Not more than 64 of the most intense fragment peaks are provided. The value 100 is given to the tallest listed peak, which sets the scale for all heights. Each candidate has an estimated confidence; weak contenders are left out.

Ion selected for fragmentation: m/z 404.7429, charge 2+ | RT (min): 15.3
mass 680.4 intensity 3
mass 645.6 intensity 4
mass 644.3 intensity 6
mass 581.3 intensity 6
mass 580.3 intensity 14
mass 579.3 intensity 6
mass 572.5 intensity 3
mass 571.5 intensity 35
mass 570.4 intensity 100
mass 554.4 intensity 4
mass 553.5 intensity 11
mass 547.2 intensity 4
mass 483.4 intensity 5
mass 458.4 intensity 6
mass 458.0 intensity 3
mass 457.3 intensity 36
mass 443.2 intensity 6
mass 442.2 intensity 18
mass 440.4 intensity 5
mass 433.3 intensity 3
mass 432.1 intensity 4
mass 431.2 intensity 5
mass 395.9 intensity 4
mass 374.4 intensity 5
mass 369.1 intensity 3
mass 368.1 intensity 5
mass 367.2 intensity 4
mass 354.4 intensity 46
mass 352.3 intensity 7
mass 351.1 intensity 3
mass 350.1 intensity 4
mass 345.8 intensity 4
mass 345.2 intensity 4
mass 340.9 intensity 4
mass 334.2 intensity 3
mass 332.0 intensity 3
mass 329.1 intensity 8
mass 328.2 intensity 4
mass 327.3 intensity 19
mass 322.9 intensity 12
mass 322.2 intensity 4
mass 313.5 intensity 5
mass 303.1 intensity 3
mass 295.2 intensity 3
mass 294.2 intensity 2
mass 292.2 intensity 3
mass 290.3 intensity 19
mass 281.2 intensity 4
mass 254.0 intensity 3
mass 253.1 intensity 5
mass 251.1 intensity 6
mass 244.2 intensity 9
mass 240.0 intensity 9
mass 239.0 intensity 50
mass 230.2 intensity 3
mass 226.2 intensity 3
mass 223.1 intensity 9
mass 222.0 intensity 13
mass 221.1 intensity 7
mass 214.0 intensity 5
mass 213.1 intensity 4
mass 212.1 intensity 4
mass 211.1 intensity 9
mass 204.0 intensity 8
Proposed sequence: THLGRPK, high, 99%
Chemical formula: C35H61N13O9
Monoisotopic mass: 807.4715 Da
Mass error: -0.3 ppm
Share of listed intensity explained: 52%
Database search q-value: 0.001
Labelled peaks: 570.4 (y5); 239.0 (b2); 354.4 (y6^2+); 457.3 (y4); 571.5 (y5 iso1); 553.5 (y5-NH3); 244.2 (y2); 211.1 (a2); 221.1 (b2-H2O); 352.3 (b3); 554.4 (y5-NH3 iso1); 334.2 (b3-H2O); 226.2 (y2-H2O)

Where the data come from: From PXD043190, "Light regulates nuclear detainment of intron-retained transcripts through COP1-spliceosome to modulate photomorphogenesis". The sample is from Arabidopsis thaliana. Immunoprecipitation of tagged DCS proteins, on-bead Lys-C/trypsin digestion, StageTip cleanup; Easy-nLC 1200 with a 35 cm C18 column, 75 min gradient; Orbitrap Eclipse DDA with HCD fragmentation and ion-trap MS2. The sample was digested using trypsin. Precursors were fragmented using HCD. MS2 resolution: low (0.5 m/z tolerance).